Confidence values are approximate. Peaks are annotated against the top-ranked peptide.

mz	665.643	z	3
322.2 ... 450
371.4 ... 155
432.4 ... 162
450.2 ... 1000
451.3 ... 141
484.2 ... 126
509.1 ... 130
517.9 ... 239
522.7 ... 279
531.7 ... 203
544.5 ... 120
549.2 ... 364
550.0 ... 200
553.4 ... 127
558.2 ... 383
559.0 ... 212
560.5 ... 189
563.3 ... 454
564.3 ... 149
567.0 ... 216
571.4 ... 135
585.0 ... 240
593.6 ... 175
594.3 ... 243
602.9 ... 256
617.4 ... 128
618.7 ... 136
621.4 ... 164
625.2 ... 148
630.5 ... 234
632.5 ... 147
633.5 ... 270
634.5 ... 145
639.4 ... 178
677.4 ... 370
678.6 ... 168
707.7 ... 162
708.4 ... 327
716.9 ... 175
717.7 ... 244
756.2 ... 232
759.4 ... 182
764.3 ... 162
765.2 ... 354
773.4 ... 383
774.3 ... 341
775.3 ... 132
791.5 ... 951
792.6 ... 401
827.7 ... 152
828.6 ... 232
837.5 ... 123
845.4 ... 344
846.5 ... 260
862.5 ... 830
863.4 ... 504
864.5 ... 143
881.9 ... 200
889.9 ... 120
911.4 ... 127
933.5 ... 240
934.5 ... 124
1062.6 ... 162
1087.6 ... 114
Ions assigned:
322.2  y2
450.2  y3
563.3  y4
677.4  y5
791.5  y6
862.5  y7
933.5  y8
517.9  y9²⁺
889.9  y17²⁺
617.4  b6
531.7  b11²⁺
602.9  b13²⁺
716.9  b15²⁺
773.4  b16²⁺
837.5  b17²⁺
911.4  b18²⁺
845.4  y7-NH3
451.3  y3 13C
564.3  y4 13C
792.6  y6 13C
863.4  y7 13C
934.5  y8 13C
Interpretation: SEKSQGGGDDTAANNIQFR (99%)
Modified residues: none; Matched intensity: 48%; Bond coverage: 11 of 18; Source protein: Vitelline membrane outer layer protein 1 (VMO1, P41366); Order not fixed by the main ion series: S1-E2, K3-G6, G7-D10

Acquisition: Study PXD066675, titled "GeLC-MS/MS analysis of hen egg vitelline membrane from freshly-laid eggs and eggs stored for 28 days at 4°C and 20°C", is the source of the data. Sample origin: Gallus gallus. The sample: strain: Lohmann Tradition laying hens; material: egg vitelline membrane; time: 28 days storage; treatment: storage at 4 °C. Protein cleavage by trypsin. Spectra from LTQ Orbitrap Velos. Fragment m/z values are accurate only to about 0.5.